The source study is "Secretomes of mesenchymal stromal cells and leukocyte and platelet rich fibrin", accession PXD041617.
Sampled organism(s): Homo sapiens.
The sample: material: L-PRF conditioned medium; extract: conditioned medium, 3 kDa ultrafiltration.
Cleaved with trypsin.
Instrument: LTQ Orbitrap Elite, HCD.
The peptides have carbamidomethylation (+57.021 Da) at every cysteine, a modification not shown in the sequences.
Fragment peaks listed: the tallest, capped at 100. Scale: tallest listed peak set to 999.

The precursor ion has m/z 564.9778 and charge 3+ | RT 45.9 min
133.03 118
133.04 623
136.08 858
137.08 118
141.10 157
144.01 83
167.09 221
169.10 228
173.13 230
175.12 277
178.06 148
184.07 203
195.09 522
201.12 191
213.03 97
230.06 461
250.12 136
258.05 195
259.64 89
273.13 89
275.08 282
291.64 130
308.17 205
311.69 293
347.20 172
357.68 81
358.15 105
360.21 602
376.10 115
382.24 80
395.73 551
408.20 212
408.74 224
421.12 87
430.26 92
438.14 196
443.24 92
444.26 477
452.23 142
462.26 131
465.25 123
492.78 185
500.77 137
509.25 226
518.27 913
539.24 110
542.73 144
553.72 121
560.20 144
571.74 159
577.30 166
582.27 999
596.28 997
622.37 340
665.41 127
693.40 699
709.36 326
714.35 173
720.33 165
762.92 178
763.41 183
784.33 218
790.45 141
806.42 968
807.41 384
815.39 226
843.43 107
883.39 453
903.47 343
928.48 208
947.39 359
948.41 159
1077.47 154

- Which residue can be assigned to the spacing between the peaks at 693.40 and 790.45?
  The residue matching the gap of 97.05 is proline (P), residue mass 97.05.

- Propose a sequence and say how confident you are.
  APSLRPAPPPISGGGYR 0.99

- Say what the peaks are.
  136.08,immonium Y
137.08,immonium Y M+1
141.10,a2
169.10,b2
175.12,y1
311.69,b6++
347.20,b7++
395.73,b8++
443.24,y9-H2O++
444.26,b9++
492.78,b10++
500.77,y10++
509.25,y5
596.28,y6
622.37,b6
665.41,a7
693.40,b7
709.36,y7
762.92,y15++
763.41,y15++ M+1
790.45,b8
806.42,y8
903.47,y9

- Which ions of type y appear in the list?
  y1, y5, y6, y7, y8, y9, y10 and y15.

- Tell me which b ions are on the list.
  b2, b6, b7, b8, b9 and b10.

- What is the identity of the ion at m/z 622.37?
  mz=622.37; ion=b6; description=the first 6 residues (APSLRP), charge 1+

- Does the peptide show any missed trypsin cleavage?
  None present.